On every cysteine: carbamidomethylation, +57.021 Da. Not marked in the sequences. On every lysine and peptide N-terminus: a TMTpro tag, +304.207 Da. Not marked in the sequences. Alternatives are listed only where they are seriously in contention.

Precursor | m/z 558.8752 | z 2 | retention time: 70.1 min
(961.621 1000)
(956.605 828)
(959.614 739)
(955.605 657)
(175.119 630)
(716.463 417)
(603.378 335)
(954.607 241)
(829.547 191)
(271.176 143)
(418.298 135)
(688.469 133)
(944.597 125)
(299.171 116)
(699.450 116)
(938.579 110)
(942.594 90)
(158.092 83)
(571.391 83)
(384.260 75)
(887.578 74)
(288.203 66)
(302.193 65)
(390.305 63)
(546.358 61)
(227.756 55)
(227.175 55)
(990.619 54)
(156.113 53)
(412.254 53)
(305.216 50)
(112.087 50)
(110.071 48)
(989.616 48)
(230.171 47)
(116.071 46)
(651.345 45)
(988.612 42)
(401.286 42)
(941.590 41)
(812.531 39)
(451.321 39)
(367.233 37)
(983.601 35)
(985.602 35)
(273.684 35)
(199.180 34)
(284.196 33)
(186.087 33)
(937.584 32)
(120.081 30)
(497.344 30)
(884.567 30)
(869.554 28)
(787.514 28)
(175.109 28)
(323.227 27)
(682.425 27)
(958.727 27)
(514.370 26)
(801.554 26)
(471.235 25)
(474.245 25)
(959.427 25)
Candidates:
1) LQGLILR (prob. 99%)
Mods: only the fixed ones | Calculated mass: 1115.7351 Da | Precursor mass error: +0.7 ppm | Explained intensity: 37% | Protein: H(+)/Cl(-) exchange transporter 7 (CLCN7, P51798) | Residues: 675-681 | Taxon: Homo sapiens | Order not shown by the fragments: none
Peak labels:
m/z 175.119: y1
m/z 716.463: b4
m/z 603.378: b3
m/z 829.547: b5
m/z 271.176: y2-NH3
m/z 418.298: b1
m/z 688.469: a4
m/z 299.171: internal-QGL
m/z 699.450: y6
m/z 158.092: y1-NH3
m/z 571.391: y5
m/z 384.260: y3-NH3
m/z 288.203: y2
m/z 390.305: a1
m/z 546.358: b2
m/z 412.254: internal-QGLI
m/z 305.216: whole tag
m/z 112.087: imm(R-NH3)
m/z 401.286: y3
m/z 284.196: internal-GLI
m/z 497.344: y4-NH3
m/z 682.425: y6-NH3
m/z 514.370: y4
m/z 801.554: a5

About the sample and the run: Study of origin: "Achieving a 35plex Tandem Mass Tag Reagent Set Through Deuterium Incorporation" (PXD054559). Species of origin: Homo sapiens. Conditions of this sample: material: cells. Protease for the digest: trypsin. Fragment ions were generated by HCD.